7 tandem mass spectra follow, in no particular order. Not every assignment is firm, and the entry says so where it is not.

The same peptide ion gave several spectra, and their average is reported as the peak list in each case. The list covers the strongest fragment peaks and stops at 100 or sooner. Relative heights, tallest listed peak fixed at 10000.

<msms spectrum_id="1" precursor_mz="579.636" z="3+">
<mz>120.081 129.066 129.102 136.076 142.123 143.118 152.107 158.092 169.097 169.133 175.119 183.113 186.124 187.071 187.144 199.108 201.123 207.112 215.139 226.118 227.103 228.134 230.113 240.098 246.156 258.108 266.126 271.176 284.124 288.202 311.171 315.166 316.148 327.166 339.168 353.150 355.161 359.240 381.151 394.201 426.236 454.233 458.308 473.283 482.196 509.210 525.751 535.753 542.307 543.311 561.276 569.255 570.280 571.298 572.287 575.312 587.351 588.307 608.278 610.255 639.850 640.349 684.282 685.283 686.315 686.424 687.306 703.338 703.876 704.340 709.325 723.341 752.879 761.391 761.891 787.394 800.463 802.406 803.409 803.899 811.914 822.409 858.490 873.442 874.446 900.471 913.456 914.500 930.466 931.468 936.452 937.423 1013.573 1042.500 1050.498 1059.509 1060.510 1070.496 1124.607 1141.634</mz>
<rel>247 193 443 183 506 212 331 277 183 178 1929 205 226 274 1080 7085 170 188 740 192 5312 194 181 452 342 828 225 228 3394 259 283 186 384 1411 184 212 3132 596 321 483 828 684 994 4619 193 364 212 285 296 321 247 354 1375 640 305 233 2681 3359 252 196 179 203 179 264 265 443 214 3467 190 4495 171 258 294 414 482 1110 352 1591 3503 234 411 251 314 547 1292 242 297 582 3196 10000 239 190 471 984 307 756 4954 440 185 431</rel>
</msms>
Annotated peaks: y1 +R = 175.119; y2 +A = 246.156; y3 +I = 359.240; y4 +V = 458.308; y5 +E = 587.351; y6 +V = 686.424; y7 +N = 800.463; y8 +N = 914.500; y9 +V = 1013.573; y14^2+ = 761.891; b2 +LT = 215.139; y1-NH3 = 158.092; y10-H2O = 1124.607; y14-H2O^2+ = 752.879; y15-H2O^2+ = 803.409; y15-NH3^2+ = 803.899; a2 = 187.144
Putative IDs:
1. LTDAGHQ[+0.9840]VNNVEVIAR [0.95]
Modified residues: deamidation on Q7
Bonds covered: 10 of 15
Protein match: Murein tetrapeptide carboxypeptidase (ldcA, P76008)
Position in protein: 26-41

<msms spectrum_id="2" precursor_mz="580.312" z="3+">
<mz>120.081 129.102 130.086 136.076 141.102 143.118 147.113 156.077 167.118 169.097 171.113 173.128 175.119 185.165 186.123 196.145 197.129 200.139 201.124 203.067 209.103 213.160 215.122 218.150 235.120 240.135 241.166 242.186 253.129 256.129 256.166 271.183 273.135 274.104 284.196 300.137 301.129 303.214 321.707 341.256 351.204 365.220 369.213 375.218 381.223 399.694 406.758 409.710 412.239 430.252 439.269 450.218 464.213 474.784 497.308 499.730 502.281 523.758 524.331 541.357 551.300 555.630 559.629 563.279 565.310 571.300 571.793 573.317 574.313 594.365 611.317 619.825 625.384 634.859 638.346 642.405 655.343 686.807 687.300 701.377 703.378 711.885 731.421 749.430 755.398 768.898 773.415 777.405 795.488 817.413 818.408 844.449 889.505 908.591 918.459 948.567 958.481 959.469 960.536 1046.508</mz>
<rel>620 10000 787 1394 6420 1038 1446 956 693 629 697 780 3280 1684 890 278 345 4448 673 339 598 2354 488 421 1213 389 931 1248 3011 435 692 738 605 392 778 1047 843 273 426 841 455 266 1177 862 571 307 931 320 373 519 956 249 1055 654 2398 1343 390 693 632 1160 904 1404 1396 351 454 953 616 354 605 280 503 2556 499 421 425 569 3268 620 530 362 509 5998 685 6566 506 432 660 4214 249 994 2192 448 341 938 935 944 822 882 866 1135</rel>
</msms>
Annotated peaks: y1 +R = 175.119; y4 +PIR = 541.357; y4^2+ = 271.183; y5 +T = 642.405; y5^2+ = 321.707; y7^2+ +AV = 406.758; y9^2+ +C[+57.0215]E = 551.300; y10^2+ +H = 619.825; y11^2+ +A = 655.343; y12^2+ +L = 711.885; y13^2+ +M = 777.405; b3 +K[+57.0215]ML = 430.252; b5 +AH = 638.346; b6^2+ +C[+57.0215] = 399.694; b7^2+ +E = 464.213; b8^2+ +A = 499.730; y4-NH3 = 524.331; y5-NH3 = 625.384; y7-NH3 = 795.488; y10-NH3^2+ = 611.317; y12-NH3^2+ = 703.378; y13-NH3^2+ = 768.898; b2-NH3 = 300.137; b3-H2O = 412.239; parent-H2O^3+ = 574.313; int(AVTP) = 369.213
Putative IDs:
1. K[+57.0215]MLAHC[+57.0215]EAVTPIRR [0.75]
2. KM[+57.0215]LAHC[+57.0215]EAVTPIRR [0.10]
3. [+57.0215]-KMLAHC[+57.0215]EAVTPIRR [0.10]
The doubt is over which residue is modified.
Protein match: Enoyl-[acyl-carrier-protein] reductase [NADH] FabI (fabI, P0AEK4)
Position in protein: 205-218

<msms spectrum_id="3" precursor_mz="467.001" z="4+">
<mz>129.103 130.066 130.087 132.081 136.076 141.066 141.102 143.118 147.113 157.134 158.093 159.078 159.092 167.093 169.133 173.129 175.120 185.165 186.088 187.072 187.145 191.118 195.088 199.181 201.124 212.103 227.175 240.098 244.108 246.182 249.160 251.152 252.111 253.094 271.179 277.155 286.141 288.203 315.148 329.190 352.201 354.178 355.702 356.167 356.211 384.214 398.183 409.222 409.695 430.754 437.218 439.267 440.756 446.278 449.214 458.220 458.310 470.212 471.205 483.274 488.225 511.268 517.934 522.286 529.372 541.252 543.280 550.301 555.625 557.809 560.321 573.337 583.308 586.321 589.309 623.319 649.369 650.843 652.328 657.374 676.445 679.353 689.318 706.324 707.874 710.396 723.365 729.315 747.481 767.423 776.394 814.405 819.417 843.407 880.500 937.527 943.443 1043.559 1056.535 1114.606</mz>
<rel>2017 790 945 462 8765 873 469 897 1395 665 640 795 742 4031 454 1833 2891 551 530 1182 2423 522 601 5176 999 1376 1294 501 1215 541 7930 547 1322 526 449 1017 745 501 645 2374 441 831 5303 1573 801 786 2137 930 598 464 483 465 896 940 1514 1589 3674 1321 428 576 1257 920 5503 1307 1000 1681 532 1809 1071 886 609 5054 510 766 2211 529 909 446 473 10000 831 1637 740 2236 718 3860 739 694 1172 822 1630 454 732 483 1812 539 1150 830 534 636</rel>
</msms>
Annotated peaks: y1 +R = 175.120; y2 +L = 288.203; y4 +GL = 458.310; y5 +D = 573.337; y6 +H = 710.396; y6^2+ = 355.702; y8 +GI = 880.500; y8^2+ = 440.756; y9 +Y = 1043.559; y9^2+ = 522.286; y10 +A = 1114.606; y10^2+ = 557.809; y11^2+ +W = 650.843; y12^2+ +G = 679.353; y13^2+ +H[+57.0215] = 776.394; y13^3+ = 517.934; y14^3+ +I = 555.625; y15^3+ +T = 589.309; b2 +VT = 201.124; y1-NH3 = 158.093; y2-NH3 = 271.179; a2 = 173.129; int(DGL) = 286.141; int(GWA) = 315.148; int(TIH[+57.0215]) = 409.222; immonium Y = 136.076; immonium W = 159.092
Putative IDs:
1. VTIH[+57.0215]GWAYGIHDGLLR [0.98]
Modified residues: carbamidomethylation on H4
Bonds covered: 13 of 15
Protein match: Carbonic anhydrase 2 (can, P61517)
Position in protein: 174-189

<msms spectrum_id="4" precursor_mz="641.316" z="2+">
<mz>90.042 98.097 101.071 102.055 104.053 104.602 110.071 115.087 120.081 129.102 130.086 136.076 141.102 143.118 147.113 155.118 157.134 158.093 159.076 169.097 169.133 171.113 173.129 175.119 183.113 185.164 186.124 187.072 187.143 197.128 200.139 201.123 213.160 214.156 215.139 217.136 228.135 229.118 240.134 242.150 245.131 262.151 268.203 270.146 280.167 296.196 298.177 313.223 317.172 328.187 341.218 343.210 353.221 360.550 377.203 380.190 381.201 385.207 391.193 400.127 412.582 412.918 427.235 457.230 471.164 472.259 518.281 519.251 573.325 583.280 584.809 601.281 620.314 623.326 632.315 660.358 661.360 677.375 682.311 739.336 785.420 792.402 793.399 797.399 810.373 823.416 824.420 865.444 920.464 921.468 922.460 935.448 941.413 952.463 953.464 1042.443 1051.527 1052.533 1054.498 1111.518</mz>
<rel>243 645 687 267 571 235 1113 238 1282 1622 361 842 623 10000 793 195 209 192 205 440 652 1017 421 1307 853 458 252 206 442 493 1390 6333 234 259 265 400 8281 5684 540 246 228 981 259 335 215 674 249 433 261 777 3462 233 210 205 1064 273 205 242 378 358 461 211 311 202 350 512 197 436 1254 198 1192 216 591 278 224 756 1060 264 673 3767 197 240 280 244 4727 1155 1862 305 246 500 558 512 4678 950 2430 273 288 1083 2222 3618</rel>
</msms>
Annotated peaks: y1 +R = 175.119; y2 +S = 262.151; y3 +E = 391.193; y4 +Q = 519.251; y5 +Y = 682.311; y6 +G = 739.336; y7 +A = 810.373; y8 +M = 941.413; y9 +L = 1054.498; y10 +G = 1111.518; b1 +[+57.0215]-L = 171.113; b2 +G = 228.135; b3 +L = 341.218; b4 +M = 472.259; y1-NH3 = 158.093; a1 = 143.118; a2 = 200.139; a3 = 313.223; parent-H2O^2+ = 632.315; int(LM-CO) = 217.136; int(LM) = 245.131; immonium Q = 101.071; immonium E = 102.055; immonium M = 104.053; immonium Y = 136.076
Putative IDs:
1. [+57.0215]-LGLMAGYQESR [0.99]
Modified residues: carbamidomethylation on the N-terminus
Bonds covered: 10 of 10
Protein match: Protease 7 (ompT, P09169)
Position in protein: 148-158

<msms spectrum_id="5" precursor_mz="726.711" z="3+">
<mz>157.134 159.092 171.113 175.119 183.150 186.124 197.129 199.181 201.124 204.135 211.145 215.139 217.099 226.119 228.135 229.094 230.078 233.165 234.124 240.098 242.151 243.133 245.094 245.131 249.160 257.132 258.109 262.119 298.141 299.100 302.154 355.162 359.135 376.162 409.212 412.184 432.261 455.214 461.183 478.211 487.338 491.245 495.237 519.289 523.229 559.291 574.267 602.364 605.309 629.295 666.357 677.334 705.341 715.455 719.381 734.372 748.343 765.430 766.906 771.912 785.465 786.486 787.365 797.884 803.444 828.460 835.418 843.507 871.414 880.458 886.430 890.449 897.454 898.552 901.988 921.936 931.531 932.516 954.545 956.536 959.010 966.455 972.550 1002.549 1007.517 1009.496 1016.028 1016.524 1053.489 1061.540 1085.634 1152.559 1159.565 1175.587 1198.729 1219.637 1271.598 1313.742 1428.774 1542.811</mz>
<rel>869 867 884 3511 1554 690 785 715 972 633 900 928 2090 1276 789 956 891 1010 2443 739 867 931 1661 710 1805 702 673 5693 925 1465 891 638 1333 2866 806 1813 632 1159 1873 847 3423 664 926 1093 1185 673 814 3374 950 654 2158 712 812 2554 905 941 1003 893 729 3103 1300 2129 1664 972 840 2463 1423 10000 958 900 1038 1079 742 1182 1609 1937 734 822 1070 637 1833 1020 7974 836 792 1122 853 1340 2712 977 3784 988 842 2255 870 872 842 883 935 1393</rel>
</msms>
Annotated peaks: y1 +R = 175.119; y4 +ALK = 487.338; y5 +D = 602.364; y6 +I = 715.455; y7 +A = 786.486; y8 +G = 843.507; y9 +E = 972.550; y10 +L = 1085.634; y11 +L = 1198.729; y12 +S[+27.9949] = 1313.742; y13 +D = 1428.774; y14 +N = 1542.811; y14^2+ = 771.912; y15^2+ +I = 828.460; y16^2+ +F = 901.988; y17^2+ +N = 959.010; y18^2+ +N = 1016.028; b2 +FN = 262.119; b3 +N = 376.162; b4 +F = 523.229; y9-H2O = 954.545; y18-NH3^2+ = 1007.517; b2-NH3 = 245.094; b3-NH3 = 359.135; a2 = 234.124; a4 = 495.237; int(LE-CO) = 215.139; int(IN) = 228.135; int(NN) = 229.094; int(ND) = 230.078; int(EGA-H2O) = 240.098; int(GAI) = 242.151; int(LE) = 243.133; int(EGA) = 258.109; y18^2+ iso1 = 1016.524
Putative IDs:
1. FNNFINDS[+27.9949]LLEGAIDALKR [0.99]
Modified residues: formylation on S8
Bonds covered: 16 of 18
Protein match: 6,7-dimethyl-8-ribityllumazine synthase (ribE, P61714)
Position in protein: 22-40

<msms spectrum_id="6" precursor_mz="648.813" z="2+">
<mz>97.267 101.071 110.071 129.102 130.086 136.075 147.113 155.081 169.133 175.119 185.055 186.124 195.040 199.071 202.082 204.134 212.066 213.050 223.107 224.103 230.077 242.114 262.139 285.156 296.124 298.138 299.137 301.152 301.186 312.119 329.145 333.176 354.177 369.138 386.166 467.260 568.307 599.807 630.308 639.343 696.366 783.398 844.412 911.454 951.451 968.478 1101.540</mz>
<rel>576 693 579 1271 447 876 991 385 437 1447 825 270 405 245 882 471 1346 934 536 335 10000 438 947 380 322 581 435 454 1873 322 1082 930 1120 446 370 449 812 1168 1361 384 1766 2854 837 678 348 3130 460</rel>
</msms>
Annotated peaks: y1 +R = 175.119; y2 +Y[+15.9949] = 354.177; y3 +I = 467.260; y4 +T = 568.307; y5 +A = 639.343; y6 +G = 696.366; y7 +S = 783.398; y8 +Q = 911.454; y9 +G = 968.478; b2 +DN = 230.077; b3 +V = 329.145; b4 +G = 386.166; y9-NH3 = 951.451; b2-H2O = 212.066; b2-NH3 = 213.050; b3-NH3 = 312.119; b4-NH3 = 369.138; a2 = 202.082; a3 = 301.152; int(VGQ) = 285.156; immonium Q = 101.071; immonium Y = 136.075
Putative IDs:
1. DNVGQSGATIY[+15.9949]R [0.99]
Modified residues: oxidation on Y11
Bonds covered: 10 of 11

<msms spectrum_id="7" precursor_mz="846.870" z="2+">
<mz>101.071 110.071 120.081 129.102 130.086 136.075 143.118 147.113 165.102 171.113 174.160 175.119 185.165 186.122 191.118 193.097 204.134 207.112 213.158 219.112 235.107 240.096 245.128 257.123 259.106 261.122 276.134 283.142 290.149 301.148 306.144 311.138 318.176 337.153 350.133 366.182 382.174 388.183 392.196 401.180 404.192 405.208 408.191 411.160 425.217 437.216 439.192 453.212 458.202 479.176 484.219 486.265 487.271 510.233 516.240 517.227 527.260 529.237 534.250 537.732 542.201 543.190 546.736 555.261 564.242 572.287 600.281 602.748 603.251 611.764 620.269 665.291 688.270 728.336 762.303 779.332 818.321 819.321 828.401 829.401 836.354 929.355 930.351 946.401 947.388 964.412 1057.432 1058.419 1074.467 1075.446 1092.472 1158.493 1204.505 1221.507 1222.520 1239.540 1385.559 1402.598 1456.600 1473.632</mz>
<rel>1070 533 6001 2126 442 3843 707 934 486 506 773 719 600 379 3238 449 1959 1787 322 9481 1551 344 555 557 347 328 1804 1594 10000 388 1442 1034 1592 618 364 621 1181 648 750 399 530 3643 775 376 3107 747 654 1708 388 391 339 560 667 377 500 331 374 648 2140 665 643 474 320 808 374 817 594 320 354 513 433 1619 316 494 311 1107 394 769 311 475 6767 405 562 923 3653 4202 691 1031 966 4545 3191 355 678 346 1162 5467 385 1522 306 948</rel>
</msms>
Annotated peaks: y1 +K = 147.113; y2 +G = 204.134; y3 +N = 318.176; y4 +S = 405.208; y5 +E = 534.250; y6 +M = 665.291; y7 +N = 779.332; y8 +G = 836.354; y9 +Q = 964.412; b2 +FA = 219.112; b3 +A = 290.149; b4 +Y = 453.212; b5 +F = 600.281; y1-H2O = 129.102; y1-NH3 = 130.086; y2-H2O = 186.122; y3-NH3 = 301.148; y4-NH3 = 388.183; y5-H2O = 516.240; y5-NH3 = 517.227; y7-NH3 = 762.303; y8-NH3 = 819.321; y9-H2O = 946.401; y9-NH3 = 947.388; y10-H2O = 1075.446; y11-H2O = 1222.520; y11-H2O^2+ = 611.764; y13-H2O = 1456.600; a2 = 191.118; a4 = 425.217; a5 = 572.287; int(AY-CO) = 207.112; int(AY) = 235.107; int(SNG) = 259.106; int(YF-CO) = 283.142; int(AAY) = 306.144; int(YF) = 311.138; int(AYF) = 382.174; immonium Q = 101.071; immonium F = 120.081; immonium Y = 136.075
Putative IDs:
1. FAAYFQ[+0.9840]QGNMESNGK [0.99]
Modified residues: deamidation on Q6
Bonds covered: 13 of 14
Protein match: Glucose-6-phosphate isomerase (pgi, P0A6T1)
Position in protein: 345-359

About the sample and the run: The sample originates from Escherichia coli. Fragmentation method: HCD.